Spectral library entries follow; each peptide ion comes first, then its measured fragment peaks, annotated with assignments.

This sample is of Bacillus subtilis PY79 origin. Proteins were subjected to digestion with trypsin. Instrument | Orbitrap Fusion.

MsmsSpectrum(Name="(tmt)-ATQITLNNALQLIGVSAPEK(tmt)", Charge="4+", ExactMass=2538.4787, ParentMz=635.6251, peakList=[
    (602.374, 1000, "y3"),
    (248.182, 824),
    (259.269, 792),
    (1156.658, 743, "b9"),
    (744.449, 503, "b5"),
    (530.316, 395, "b3"),
    (726.438, 366, "b5-H2O"),
    (643.401, 337, "b4"),
    (376.277, 308, "y1"),
    (230.171, 252, "whole tag"),
    (1085.622, 248, "b8"),
    (857.534, 205, "b6"),
    (1139.631, 186, "b9-NH3"),
    (1009.604, 173),
    (839.521, 166, "b6-H2O"),
    (760.444, 153, "y5"),
    (916.532, 151, "y7"),
    (971.572, 131, "b7"),
    (505.317, 118, "y2"),
    (178.232, 114),
    (1068.594, 103, "b8-NH3"),
    (673.413, 88, "y4"),
    (120.081, 84),
    (1380.781, 81, "b11-NH3"),
    (1241.754, 80),
    (219.135, 71),
    (343.256, 68),
    (970.581, 68),
    (1493.858, 66, "b12-NH3"),
    (1128.667, 66, "a9"),
    (1510.881, 61, "b12"),
    (242.150, 60, "internal QI"),
    (300.132, 54, "internal NNA"),
    (1252.703, 54),
    (504.800, 51),
    (578.361, 48),
    (402.257, 47, "b2"),
    (229.094, 46, "internal NN"),
    (502.321, 46, "a3"),
    (615.405, 44, "a4")
])
Estimated confidence: secure

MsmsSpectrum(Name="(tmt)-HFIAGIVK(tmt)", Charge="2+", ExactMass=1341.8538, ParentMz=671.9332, peakList=[
    (259.265, 1000),
    (230.171, 332, "whole tag"),
    (248.181, 300),
    (1342.864, 172, "prec"),
    (367.230, 160, "b1"),
    (1184.732, 131),
    (376.277, 130, "y1"),
    (514.299, 128, "b2"),
    (716.489, 106, "y5"),
    (976.641, 102, "y7"),
    (645.452, 77, "y4"),
    (475.345, 74, "y2"),
    (176.160, 72),
    (829.574, 68, "y6"),
    (339.235, 68, "a1"),
    (627.384, 58, "b3"),
    (755.442, 55, "b5"),
    (639.860, 49),
    (868.527, 46, "b6"),
    (188.160, 45),
    (1120.577, 43),
    (110.071, 41, "imm. H"),
    (698.421, 38, "b4"),
    (486.303, 37, "a2"),
    (1855.136, 34),
    (1113.701, 26),
    (840.529, 19, "a6"),
    (599.389, 18, "a3"),
    (433.298, 18),
    (315.265, 17),
    (120.081, 16, "imm. F"),
    (588.430, 16, "y3"),
    (639.357, 16),
    (136.076, 16),
    (459.315, 15),
    (159.133, 15),
    (912.582, 15),
    (242.150, 14, "internal IAG"),
    (967.586, 13),
    (220.186, 12)
])
Estimated confidence: secure

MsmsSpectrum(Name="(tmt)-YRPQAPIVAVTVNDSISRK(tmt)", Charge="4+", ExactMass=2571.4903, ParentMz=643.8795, peakList=[
    (2572.504, 1000, "prec"),
    (259.268, 292),
    (2414.373, 273),
    (1225.725, 199, "b9"),
    (819.528, 147, "y5"),
    (248.182, 125),
    (1154.689, 118, "b8"),
    (1418.813, 106, "y11"),
    (230.171, 100, "whole tag"),
    (1517.888, 95, "y12"),
    (1055.621, 92, "b7"),
    (1248.715, 81, "y9"),
    (1027.628, 80, "a7"),
    (1324.790, 73, "b10"),
    (376.277, 67, "y1"),
    (817.493, 64, "a5"),
    (2215.247, 59),
    (1347.791, 59, "y10"),
    (1728.026, 57, "y14"),
    (828.460, 57, "b5-NH3"),
    (2257.249, 56),
    (1407.835, 54, "b11-H2O"),
    (2554.485, 53),
    (2397.358, 52),
    (110.072, 52),
    (1425.849, 49, "b11"),
    (942.540, 47, "b6"),
    (602.384, 43, "y3-NH3"),
    (1753.990, 42, "b14"),
    (447.315, 40),
    (1865.122, 37),
    (1147.665, 31, "y8"),
    (845.486, 31, "b5"),
    (1126.698, 29, "a8"),
    (2529.485, 29),
    (806.132, 26),
    (1048.597, 26, "y7"),
    (2343.336, 25),
    (2486.491, 25),
    (757.422, 21, "b4-NH3")
])
Estimated confidence: secure

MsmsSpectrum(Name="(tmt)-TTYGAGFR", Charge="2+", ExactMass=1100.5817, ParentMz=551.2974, peakList=[
    (259.274, 1000),
    (1101.590, 463, "prec"),
    (943.460, 295),
    (248.181, 271),
    (230.170, 214, "whole tag"),
    (158.109, 172),
    (780.411, 118, "b6"),
    (175.119, 103, "y1"),
    (652.352, 97, "b4"),
    (1492.890, 67),
    (110.071, 63),
    (120.081, 59, "imm. F"),
    (926.447, 53),
    (771.381, 51, "y7"),
    (872.429, 50),
    (1147.619, 48),
    (403.276, 48),
    (723.389, 46, "b5"),
    (1057.565, 45),
    (158.093, 44, "y1-NH3"),
    (509.344, 43),
    (247.197, 42),
    (275.192, 42),
    (754.422, 41),
    (176.160, 41),
    (702.428, 39),
    (900.441, 38),
    (1119.622, 38),
    (188.160, 36),
    (1475.866, 36),
    (695.395, 36, "a5"),
    (432.265, 35, "b2"),
    (1019.559, 33),
    (533.275, 31),
    (365.240, 31),
    (376.277, 30),
    (136.076, 30, "imm. Y"),
    (331.219, 29, "b1"),
    (573.338, 27),
    (991.562, 26)
])
Estimated confidence: secure

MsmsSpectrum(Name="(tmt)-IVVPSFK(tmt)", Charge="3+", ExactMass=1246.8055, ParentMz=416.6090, peakList=[
    (442.324, 1000, "b2"),
    (343.255, 735, "b1"),
    (541.393, 406, "b3"),
    (610.379, 401, "y3"),
    (230.171, 384, "whole tag"),
    (376.277, 372, "y1"),
    (257.268, 342),
    (523.346, 294, "y2"),
    (315.260, 247, "a1"),
    (259.262, 245),
    (259.275, 242),
    (620.363, 227),
    (120.081, 144, "imm. F"),
    (414.329, 131, "a2"),
    (707.433, 95, "y4"),
    (513.398, 83, "a3"),
    (157.097, 49, "internal PS-CO"),
    (342.272, 47),
    (592.368, 45, "y3-H2O"),
    (248.181, 40),
    (176.160, 38),
    (689.421, 30, "y4-H2O"),
    (441.341, 25),
    (185.092, 25, "internal PS"),
    (188.160, 24),
    (725.478, 17, "b5"),
    (342.252, 17),
    (398.334, 16),
    (317.203, 14),
    (590.352, 14),
    (331.255, 14),
    (167.082, 14, "internal PS-H2O"),
    (172.076, 12),
    (217.098, 11),
    (441.317, 10),
    (359.250, 10, "y1-NH3")
])
Estimated confidence: secure

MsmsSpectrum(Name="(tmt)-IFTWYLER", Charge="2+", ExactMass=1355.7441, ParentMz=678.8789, peakList=[
    (259.266, 1000),
    (1198.623, 445),
    (248.182, 414),
    (230.171, 376, "whole tag"),
    (1356.755, 339, "prec"),
    (1014.506, 156, "y7"),
    (175.120, 154, "y1"),
    (591.373, 154, "b3"),
    (777.453, 151, "b4"),
    (110.072, 133),
    (490.324, 126, "b2"),
    (940.516, 114, "b5"),
    (315.261, 102, "a1"),
    (136.076, 101, "imm. Y"),
    (317.177, 100),
    (343.255, 97, "b1"),
    (603.409, 69),
    (1181.605, 69),
    (1127.590, 58),
    (120.081, 55, "imm. F"),
    (749.458, 45, "a4"),
    (188.160, 45),
    (912.520, 44, "a5"),
    (867.440, 44, "y6"),
    (376.277, 43),
    (1154.603, 39),
    (176.160, 37),
    (417.193, 35),
    (759.442, 33, "b4-H2O"),
    (377.240, 30),
    (473.258, 28),
    (573.362, 27, "b3-H2O"),
    (575.264, 27),
    (766.390, 26, "y5"),
    (1053.602, 25, "b6"),
    (548.342, 25),
    (580.312, 25, "y4"),
    (158.093, 25, "y1-NH3"),
    (400.221, 22, "y3-NH3"),
    (269.125, 22)
])
Estimated confidence: secure